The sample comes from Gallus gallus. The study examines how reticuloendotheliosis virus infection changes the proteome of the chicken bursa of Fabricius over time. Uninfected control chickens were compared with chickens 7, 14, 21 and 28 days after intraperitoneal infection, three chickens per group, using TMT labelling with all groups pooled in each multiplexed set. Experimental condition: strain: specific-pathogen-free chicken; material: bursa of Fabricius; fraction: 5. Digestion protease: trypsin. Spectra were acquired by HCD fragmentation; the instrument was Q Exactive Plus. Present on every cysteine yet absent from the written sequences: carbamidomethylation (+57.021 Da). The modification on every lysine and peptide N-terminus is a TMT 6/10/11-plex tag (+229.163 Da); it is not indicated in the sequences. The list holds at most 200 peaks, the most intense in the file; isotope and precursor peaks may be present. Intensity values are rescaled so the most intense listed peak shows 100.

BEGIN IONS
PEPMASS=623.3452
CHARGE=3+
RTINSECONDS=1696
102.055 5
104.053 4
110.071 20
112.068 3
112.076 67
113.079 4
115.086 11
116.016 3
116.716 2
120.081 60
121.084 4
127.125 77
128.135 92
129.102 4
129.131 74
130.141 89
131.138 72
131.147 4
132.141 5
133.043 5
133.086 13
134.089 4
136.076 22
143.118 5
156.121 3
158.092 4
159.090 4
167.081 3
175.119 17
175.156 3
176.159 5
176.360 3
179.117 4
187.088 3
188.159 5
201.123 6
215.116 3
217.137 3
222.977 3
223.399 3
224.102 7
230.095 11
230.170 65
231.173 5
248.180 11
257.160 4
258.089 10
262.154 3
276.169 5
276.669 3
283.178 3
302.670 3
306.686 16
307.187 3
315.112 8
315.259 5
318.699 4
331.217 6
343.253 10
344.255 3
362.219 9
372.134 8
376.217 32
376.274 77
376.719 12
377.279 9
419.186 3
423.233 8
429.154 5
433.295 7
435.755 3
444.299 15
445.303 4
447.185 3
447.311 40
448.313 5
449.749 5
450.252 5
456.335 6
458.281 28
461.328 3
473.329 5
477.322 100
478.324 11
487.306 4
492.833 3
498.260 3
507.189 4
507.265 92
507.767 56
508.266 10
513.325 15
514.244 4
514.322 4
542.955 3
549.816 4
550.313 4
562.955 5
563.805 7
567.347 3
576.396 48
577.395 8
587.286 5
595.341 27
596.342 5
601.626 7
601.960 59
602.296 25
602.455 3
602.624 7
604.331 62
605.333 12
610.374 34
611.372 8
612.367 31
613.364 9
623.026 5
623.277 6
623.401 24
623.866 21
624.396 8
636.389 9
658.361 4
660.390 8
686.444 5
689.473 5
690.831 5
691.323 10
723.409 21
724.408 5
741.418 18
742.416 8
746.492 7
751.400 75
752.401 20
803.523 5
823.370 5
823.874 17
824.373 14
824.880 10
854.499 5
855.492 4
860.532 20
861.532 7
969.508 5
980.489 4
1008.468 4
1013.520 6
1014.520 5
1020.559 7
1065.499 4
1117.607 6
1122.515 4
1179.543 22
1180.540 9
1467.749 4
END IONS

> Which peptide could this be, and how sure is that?
- TLCFPCGGGLVTK | high, 99%

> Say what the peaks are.
ion	m/z
y1	376.274
y2	477.322
y3	576.396
y4	689.473
y5	746.492
y6	803.523
y7	860.532
y8	1020.559
y9	1117.607
b1	331.217
b2	444.299
b3	604.331
b4	751.400
b6	1008.468
b7	1065.499
b8	1122.515
b9	1179.543
a6	980.489
int(PCG)	315.112
int(PCGG)	372.134
int(PCGGG)	429.154
immonium F	120.081
immonium C(cam)	133.043
tag ion	230.170
tag reporter	127.125
tag reporter	128.135
tag reporter	129.131
tag reporter	130.141
tag reporter	131.138
tag reporter	131.147
immonium F isotope	121.084
tag reporter isotope	132.141
tag ion isotope	231.173
y1 isotope	377.279
b2 isotope	445.303
y2 isotope	478.324
y3 isotope	577.395
b3 isotope	605.333
b4 isotope	752.401
y7 isotope	861.532
b9 isotope	1180.540

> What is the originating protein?
Signal peptide, CUB domain and EGF like domain containing 1 (SCUBE1, A0A8V0YFI3), residues 745 to 757.

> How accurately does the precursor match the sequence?
The expected m/z is 623.3440, making the error +1.9 ppm.